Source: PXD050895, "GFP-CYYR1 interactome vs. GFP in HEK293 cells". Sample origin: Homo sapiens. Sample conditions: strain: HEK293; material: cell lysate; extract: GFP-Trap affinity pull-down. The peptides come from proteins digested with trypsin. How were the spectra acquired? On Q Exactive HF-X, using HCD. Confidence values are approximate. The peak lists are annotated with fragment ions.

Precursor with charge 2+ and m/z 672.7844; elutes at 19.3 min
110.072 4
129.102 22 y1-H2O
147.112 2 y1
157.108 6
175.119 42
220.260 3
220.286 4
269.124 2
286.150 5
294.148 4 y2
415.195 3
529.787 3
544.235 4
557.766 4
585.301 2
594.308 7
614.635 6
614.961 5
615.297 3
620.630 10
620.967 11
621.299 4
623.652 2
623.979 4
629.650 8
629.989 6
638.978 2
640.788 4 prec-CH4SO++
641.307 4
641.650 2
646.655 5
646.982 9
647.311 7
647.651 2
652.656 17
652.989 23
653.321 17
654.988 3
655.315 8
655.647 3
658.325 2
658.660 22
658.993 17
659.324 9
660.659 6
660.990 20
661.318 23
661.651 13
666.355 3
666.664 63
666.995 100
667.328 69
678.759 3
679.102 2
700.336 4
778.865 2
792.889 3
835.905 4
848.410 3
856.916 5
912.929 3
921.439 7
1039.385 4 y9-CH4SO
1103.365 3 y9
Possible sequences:
- KIYEDGDDDM[+15.9949]K [90%]
Modifications: oxidation on M10
Monoisotopic mass: 1343.5551 Da
Error: -0.6 ppm
Share of listed intensity explained: 6%
Bonds covered: 3 of 10
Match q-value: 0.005
Source protein: Calcyclin-binding protein (CACYBP, Q9HB71)
Taxon: Homo sapiens
Neutral mass: 1343.554 Da